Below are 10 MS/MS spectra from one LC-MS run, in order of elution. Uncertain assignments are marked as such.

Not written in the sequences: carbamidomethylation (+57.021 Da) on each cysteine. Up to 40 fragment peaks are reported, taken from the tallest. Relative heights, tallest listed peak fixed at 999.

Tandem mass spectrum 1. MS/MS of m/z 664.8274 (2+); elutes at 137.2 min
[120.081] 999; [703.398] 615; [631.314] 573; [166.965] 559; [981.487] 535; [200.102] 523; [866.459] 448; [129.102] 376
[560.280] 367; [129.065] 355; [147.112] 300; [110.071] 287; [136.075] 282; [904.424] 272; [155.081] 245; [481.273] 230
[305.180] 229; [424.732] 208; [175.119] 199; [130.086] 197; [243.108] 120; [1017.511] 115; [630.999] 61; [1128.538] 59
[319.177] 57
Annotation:
- 147.112: y1 +K
- 305.180: y3 +SA
- 703.398: y7
- 866.459: y8 +Y
- 981.487: y9 +D
- 129.065: b2 +AG
- 200.102: b3 +A
- 129.102: y1-H2O
- 130.086: y1-NH3
- 424.732: y8-H2O++
- 120.081: imm(F)
- 136.075: imm(Y)
Rank 1: AGAFDYGLEVSAK selected as M+1 (prob. 99%)

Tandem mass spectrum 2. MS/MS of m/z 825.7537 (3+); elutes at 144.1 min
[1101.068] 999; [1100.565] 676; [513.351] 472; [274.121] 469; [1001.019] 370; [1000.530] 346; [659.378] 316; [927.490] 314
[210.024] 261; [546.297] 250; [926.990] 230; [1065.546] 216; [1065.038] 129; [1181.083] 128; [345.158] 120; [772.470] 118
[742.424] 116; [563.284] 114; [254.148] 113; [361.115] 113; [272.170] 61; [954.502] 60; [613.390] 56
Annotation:
- 513.351: y4
- 742.424: y7 +GGD
- 954.502: y9 +PD
- 926.990: y18++
- 1000.530: y19++ +F
- 1065.038: y20++ +E
- 1100.565: y21++ +A
- 274.121: b2 +IC
- 345.158: b3 +A
- 361.115: CAE internal
- 927.490: y18++ M+1
- 1065.546: y20++ M+1
- 1101.068: y21++ M+1
Rank 1: ICAEFGAEVVKVESPDGGDPLRK selected as M+2 (prob. 45%) or ICAEFGADVIKVESPDGGDPLRK selected as M+2 (prob. 40%)
Different peptides fit this precursor.

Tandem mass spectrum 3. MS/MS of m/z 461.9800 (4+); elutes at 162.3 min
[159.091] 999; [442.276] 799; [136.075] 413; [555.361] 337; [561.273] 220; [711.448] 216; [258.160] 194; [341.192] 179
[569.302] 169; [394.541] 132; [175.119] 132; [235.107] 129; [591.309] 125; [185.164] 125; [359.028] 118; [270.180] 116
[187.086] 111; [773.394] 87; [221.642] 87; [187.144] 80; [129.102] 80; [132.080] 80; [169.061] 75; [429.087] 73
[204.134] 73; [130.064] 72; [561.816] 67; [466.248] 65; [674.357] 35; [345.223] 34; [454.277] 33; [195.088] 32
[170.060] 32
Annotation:
- 204.134: y2 +GK
- 341.192: y3 +H
- 454.277: y4 +L
- 569.302: y5 +D
- 773.394: y7 +GF
- 591.309: y11++
- 394.541: y11+++
- 129.102: y1-H2O
- 169.061: b2-H2O
Rank 1: EGDFTLHGLTGFDLHGK selected as M+1 (prob. 90%)

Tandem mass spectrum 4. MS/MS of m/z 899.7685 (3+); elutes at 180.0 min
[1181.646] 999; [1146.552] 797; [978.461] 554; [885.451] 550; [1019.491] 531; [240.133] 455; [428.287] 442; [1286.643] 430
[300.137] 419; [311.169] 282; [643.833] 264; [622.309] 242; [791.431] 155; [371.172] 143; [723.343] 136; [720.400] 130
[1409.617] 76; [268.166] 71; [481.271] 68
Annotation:
- 1019.491: y11
- 1286.643: y14 +PAV
- 643.833: y14++
- 1409.617: b14
- 1146.552: b24++
- 268.166: PAV internal
Rank 1: GDLANWHTGAEGSIPAVGGAMDLATGAR selected as M+2 (prob. 60%)

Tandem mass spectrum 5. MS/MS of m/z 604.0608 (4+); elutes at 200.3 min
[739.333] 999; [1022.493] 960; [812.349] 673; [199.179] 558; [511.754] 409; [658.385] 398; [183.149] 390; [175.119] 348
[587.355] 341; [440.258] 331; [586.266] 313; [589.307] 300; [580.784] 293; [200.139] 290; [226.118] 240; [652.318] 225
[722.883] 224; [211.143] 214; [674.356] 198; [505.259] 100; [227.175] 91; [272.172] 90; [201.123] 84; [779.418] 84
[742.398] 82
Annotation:
- 505.259: y5
- 652.318: y6 +F
- 812.349: y7 +C
- 1022.493: y9 +PL
- 511.754: y9++
- 739.333: b8
- 580.784: b13-H2O++
- 183.149: PL-CO internal
- 201.123: SL internal
- 211.143: PL internal
Rank 1: AGHTGSLDPLATGVLPLCFGEATK selected as M+1 (prob. 60%)

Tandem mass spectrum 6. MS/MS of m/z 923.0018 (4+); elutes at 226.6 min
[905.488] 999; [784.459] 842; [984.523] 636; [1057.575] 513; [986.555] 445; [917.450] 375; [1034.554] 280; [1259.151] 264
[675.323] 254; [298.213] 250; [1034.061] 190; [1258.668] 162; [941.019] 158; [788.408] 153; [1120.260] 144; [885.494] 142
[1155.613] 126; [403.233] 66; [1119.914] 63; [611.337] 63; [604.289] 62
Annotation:
- 784.459: y7
- 885.494: y8 +T
- 986.555: y9 +T
- 1057.575: y10 +A
- 298.213: b3 +ILA
- 1258.668: b24++
- 403.233: LAAF internal
Rank 1: ILAAFPEQLGAEKQVGDHLAELGQLATTPEANIIK selected as M+3 (prob. 60%)

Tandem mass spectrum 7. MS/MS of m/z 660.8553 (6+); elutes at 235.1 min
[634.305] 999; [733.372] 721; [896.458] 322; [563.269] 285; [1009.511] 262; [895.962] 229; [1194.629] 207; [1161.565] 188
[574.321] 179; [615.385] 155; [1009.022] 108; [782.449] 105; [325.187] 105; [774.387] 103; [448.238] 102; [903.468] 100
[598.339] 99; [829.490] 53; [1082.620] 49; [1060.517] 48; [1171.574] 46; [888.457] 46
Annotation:
- 448.238: y4
- 563.269: y5 +D
- 634.305: y6 +A
- 733.372: y7 +V
- 903.468: y9 +GL
- 895.962: y17++
- 1009.022: y19++ +PE
- 782.449: b8
- 1194.629: b11 +PWE
- 325.187: PGVA internal
- 896.458: y17++ M+1
Rank 1: LAALKPGMPWEPGVALTPLPEPGKVDYLDGLVADATEK selected as M+1 (prob. 60%)

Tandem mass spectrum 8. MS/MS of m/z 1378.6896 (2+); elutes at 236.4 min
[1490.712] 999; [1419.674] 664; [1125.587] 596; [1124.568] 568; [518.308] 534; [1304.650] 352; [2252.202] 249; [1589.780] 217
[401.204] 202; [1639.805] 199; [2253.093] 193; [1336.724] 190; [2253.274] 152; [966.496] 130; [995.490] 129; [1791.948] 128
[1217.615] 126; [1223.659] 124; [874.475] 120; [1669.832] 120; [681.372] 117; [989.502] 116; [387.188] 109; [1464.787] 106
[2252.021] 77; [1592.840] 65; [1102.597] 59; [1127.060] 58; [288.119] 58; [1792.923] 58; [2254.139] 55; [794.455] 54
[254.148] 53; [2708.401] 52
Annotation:
- 518.308: y4
- 681.372: y5 +Y
- 794.455: y6 +I
- 966.496: y8 +GD
- 1124.568: y10 +SA
- 1223.659: y11 +V
- 1336.724: y12 +L
- 1464.787: y13 +Q
- 1592.840: y14 +Q
- 1791.948: y16 +AQ
- 1419.674: b13
Rank 1: IGDAFPDTFAQQQLVSAGDIYPVFR selected as M+1 (prob. 75%) or IGDAFPDTFAQ(deam)QQLVSAGDIYPVFR (prob. 15%)
Either deamidation, or the instrument picked a heavier isotope.

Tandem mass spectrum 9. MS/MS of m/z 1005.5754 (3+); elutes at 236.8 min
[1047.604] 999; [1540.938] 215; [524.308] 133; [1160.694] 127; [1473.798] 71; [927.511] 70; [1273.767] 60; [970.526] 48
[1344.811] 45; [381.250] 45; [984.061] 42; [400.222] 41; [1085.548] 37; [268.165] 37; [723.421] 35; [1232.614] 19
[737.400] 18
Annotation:
- 723.421: y6
- 1047.604: y9 +PNL
- 524.308: y9++
- 1160.694: y10 +I
- 1273.767: y11 +I
- 1344.811: y12 +A
- 1540.938: y14 +PV
- 400.222: b4
- 970.526: b9
- 1085.548: b10 +D
- 1232.614: b11 +F
- 1473.798: b13 +KL
- 737.400: b13++
- 927.511: b17++
- 984.061: b18++ +I
- 268.165: PVA internal
- 381.250: LPVA internal
Rank 1: DGKVESQLIDFKLPVAIIPNLAIHLNR selected as M+1 (prob. 90%)

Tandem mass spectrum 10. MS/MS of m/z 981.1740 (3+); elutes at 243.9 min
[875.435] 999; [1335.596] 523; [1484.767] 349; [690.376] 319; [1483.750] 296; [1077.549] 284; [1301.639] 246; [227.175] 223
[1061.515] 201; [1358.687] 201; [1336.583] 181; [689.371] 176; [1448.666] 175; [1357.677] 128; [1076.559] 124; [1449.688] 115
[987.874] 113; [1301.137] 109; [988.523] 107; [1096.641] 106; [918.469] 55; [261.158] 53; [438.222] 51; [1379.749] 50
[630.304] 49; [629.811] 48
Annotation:
- 875.435: y8
- 438.222: y8++
- 1061.515: y9 +W
- 1335.596: y12 +GGC
- 1448.666: y13 +L
- 1301.137: y23++
- 1357.677: y24++ +L
- 227.175: b2 +LL
- 1096.641: b10
- 1379.749: b12 +PW
- 690.376: b12++
- 1077.549: y19-NH3++
- 1301.639: y23++ M+1
Rank 1: LLLTDDVVRAPWLLGGCWPQTAATMR selected as M+1 (prob. 90%)

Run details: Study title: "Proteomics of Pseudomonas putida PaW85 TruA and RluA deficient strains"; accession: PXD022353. Sample from Pseudomonas putida KT2440. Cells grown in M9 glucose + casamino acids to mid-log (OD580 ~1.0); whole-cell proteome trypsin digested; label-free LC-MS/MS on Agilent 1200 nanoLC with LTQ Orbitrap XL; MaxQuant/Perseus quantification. Conditions of this sample: strain: PaW85 (KT2440 isogenic); material: whole cells; genotype: rluA deletion; medium: M9 glucose + casamino acids; time: mid-log phase. The proteins were cleaved with trypsin. Spectra from LTQ Orbitrap XL.